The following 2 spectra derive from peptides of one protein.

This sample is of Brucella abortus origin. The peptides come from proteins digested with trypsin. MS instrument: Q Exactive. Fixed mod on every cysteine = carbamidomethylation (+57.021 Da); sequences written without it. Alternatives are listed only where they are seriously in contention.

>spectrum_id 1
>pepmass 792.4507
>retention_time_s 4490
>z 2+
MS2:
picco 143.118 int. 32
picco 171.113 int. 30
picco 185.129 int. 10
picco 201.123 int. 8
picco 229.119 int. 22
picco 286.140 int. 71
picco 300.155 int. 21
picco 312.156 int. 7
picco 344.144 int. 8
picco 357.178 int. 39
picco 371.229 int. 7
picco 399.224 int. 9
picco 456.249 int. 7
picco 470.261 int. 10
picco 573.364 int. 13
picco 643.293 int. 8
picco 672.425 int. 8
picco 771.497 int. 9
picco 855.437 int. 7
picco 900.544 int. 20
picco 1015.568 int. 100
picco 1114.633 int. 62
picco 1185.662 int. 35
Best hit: GIDLAVN[Deamidated]EVVAELLK
Conf.: 99%
Annotated peaks: a2 = 143.12, b2 = 171.11, int LA = 185.13, int ID-CO = 201.12, int ID = 229.12, b3 = 286.14, int DLA = 300.16, int VN[Deamidated]E = 344.14, a4 = 371.23, b4 = 399.22, b5 = 470.26, y5 = 573.36, y6 = 672.43, y7 = 771.50, y8 = 900.54, y9 = 1015.57, y10 = 1114.63, y11 = 1185.66

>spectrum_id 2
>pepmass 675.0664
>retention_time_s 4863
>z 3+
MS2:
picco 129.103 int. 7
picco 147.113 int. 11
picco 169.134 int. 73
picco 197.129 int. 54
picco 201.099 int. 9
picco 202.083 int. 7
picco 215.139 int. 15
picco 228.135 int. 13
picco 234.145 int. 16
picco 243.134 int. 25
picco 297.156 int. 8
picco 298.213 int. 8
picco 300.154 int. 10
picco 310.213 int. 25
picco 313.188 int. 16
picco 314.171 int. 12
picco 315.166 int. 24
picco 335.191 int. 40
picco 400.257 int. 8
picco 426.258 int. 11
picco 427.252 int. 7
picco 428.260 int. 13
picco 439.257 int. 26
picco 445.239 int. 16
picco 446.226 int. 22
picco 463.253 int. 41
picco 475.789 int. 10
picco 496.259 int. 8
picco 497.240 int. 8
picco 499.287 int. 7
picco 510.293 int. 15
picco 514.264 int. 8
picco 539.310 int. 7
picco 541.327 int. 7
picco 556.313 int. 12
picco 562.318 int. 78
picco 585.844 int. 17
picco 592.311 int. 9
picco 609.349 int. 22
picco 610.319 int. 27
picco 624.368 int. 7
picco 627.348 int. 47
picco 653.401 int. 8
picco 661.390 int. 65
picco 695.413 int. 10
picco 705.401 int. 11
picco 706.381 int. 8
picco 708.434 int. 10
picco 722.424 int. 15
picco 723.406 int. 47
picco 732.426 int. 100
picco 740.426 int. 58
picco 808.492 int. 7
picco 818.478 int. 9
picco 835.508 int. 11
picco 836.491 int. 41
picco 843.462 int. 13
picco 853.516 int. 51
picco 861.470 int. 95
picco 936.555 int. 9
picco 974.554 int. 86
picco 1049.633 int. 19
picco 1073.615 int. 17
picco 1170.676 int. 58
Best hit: LSNLQALLPVLEAVVQTSK
Conf.: 99%
Annotated peaks: y1-H2O = 129.10, y1 = 147.11, int PV-CO = 169.13, int PV = 197.13, int SN = 202.08, int LE-CO = 215.14, int NL = 228.14, y2 = 234.15, int LE = 243.13, b3-H2O = 297.16, int ALL = 298.21, int EAV = 300.15, int LPV = 310.21, int LQA = 313.19, int LEA = 314.17, b3 = 315.17, y3 = 335.19, int PVLE = 439.26, y4-H2O = 445.24, y4-NH3 = 446.23, y4 = 463.25, int PVLEA = 510.29, b5 = 556.31, y5 = 562.32, y11(2+) = 585.84, b6-NH3 = 610.32, b6 = 627.35, y6 = 661.39, b7-H2O = 722.42, b7-NH3 = 723.41, y7 = 732.43, b7 = 740.43, b8-H2O = 835.51, b8-NH3 = 836.49, y8-H2O = 843.46, b8 = 853.52, y8 = 861.47, y9 = 974.55, b10 = 1049.63, y10 = 1073.62, y11 = 1170.68

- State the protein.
  Chaperonin GroEL (groEL, P0CB35).

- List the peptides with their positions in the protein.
  GIDLAVNEVVAELLK (119-133), LSNLQALLPVLEAVVQTSK (227-245).

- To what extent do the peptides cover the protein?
  Covered residues: 34/546 (6%).